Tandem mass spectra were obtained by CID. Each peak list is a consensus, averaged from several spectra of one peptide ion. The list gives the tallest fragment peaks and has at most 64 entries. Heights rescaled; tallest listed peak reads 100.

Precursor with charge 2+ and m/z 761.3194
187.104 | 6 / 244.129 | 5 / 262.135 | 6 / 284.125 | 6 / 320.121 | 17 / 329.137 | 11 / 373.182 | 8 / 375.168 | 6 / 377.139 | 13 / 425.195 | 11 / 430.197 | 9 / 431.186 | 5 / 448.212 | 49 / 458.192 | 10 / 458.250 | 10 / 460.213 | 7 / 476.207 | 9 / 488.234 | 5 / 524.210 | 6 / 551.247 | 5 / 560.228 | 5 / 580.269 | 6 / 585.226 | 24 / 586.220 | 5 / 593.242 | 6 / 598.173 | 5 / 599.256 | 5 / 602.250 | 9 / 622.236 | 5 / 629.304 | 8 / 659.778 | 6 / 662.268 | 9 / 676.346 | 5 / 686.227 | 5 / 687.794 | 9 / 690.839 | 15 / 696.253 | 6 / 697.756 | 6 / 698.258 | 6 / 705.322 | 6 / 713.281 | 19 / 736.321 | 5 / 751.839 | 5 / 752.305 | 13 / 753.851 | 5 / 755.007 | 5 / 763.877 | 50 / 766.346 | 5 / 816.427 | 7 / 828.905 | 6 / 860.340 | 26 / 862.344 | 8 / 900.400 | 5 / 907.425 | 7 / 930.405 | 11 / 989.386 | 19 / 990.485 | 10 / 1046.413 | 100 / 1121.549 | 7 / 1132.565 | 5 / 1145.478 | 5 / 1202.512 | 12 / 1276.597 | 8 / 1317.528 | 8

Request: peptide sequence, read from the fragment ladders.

Precursor (2+) at m/z 761.3194: neutral mass 1520.624 Da.

y ladder, starting at 19.018 for water plus a proton, read from the C-terminus:
y2 262.135: +243.117 = possibly D + K, or G + W, or R + S
y3 425.195: +163.060 = Y
y(n) 585.226: +160.031 = possibly C + G
y(n) 713.281: +128.055 = Q
y(n) 860.340: +147.059 = F
y(n) 989.386: +129.046 = E
y(n) 1046.413: +57.027 = G
y(n) 1145.478: +99.065 = V
y(n) 1202.512: +57.034 = G
y(n) 1317.528: +115.016 = D
From the end of the y ladder to the whole peptide (MH+): 204.10 = possibly F + G

b series (read from the N-terminus; start 1.007, a proton):
b(n) 320.121: +319.114 = an open gap
b(n) 377.139: +57.018 = G
b(n) 476.207: +99.068 = V
b(n) 662.268: +186.061 = possibly W, or A + D, or E + G

The steps fix [gap 204.10]DGVGEFQ[gap 160.031]Y[gap 243.117], where a mass stands for residues that they leave open.

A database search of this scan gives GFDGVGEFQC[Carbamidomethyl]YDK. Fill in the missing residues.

- GF: calculated 204.090, observed 204.10
- C[Carbamidomethyl]: calculated 160.031, observed 160.031
- DK: calculated 243.122, observed 243.117
Whole peptide: calculated 1520.624 Da, measured 1520.624.

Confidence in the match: 99%
Assignments: 262.135 = y2, 425.195 = y3, 585.226 = y4, 713.281 = y5, 860.340 = y6, 989.386 = y7, 1046.413 = y8, 1145.478 = y9, 1202.512 = y10, 1317.528 = y11, 320.121 = b3, 377.139 = b4, 476.207 = b5, 662.268 = b7, 244.129 = y2-H2O, 696.253 = y5-NH3, 593.242 = y10-NH3++, 458.192 = b5-H2O, 448.212 = a5, 752.305 = precursor-H2O++, 329.137 = int. DGVG, 586.220 = y4 isotope